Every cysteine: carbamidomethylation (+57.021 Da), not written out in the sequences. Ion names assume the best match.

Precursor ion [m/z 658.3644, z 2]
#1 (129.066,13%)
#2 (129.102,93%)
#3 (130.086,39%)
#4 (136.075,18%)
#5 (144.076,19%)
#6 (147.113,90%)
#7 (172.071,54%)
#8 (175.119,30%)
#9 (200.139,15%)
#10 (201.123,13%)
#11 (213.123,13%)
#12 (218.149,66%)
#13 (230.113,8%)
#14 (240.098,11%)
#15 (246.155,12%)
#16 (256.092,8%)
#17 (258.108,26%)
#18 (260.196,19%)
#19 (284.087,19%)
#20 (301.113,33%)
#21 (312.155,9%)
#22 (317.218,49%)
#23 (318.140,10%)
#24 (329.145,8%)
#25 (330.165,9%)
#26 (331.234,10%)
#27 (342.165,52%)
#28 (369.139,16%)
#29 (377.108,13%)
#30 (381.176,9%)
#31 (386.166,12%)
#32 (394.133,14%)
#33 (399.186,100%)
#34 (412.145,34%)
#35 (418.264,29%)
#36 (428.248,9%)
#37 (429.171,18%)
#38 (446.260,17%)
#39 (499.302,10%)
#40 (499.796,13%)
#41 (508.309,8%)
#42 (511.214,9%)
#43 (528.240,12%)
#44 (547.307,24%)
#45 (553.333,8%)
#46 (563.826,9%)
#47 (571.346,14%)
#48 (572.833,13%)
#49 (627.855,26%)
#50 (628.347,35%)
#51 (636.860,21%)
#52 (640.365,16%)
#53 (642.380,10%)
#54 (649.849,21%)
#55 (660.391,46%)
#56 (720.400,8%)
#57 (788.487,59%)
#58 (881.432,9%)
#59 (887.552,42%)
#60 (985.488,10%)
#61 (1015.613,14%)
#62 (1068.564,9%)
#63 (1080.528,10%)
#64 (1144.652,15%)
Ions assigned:
mz,ion
147.11,y1+
218.15,y2+
331.23,y3+
418.26,y4+
547.31,y5+
660.39,y6+
788.49,y7+
887.55,y8+
1015.61,y9+
508.31,y9++
1144.65,y10+
572.83,y10++
172.07,b1+
301.11,b2+
429.17,b3+
528.24,b4+
985.49,b8+
129.10,y1-H2O+
130.09,y1-NH3+
200.14,y2-H2O+
201.12,y2-NH3+
642.38,y6-H2O+
499.30,y9-H2O++
499.80,y9-NH3++
563.83,y10-H2O++
284.09,b2-NH3+
412.15,b3-NH3+
511.21,b4-NH3+
881.43,b7-NH3+
144.08,a1+
649.85,precursor-NH3++
230.11,int EQ-CO
240.10,int EQ-H2O
258.11,int EQ
312.16,int IES-H2O
330.17,int IES
Best candidate: (+43.01)-QEQVKIESLAK
Assignment confidence: high
Formula: C56H98N16O20
Theoretical neutral mass: 1314.7143 Da
Mass error: -0.1 ppm
Cleavages seen: 10 of 10
Protein: MICOS complex subunit MIC60 (IMMT, Q16891)
Observed mass: 1314.714 Da

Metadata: Origin (species): Homo sapiens. The sample: clinical group: histologically normal; time: fetal; material: testis; extract: basic reversed-phase peptide fractionation; method: basic reversed-phase fractionation, LTQ Orbitrap Elite; fraction: 26. enzyme=trypsin. These are HCD spectra.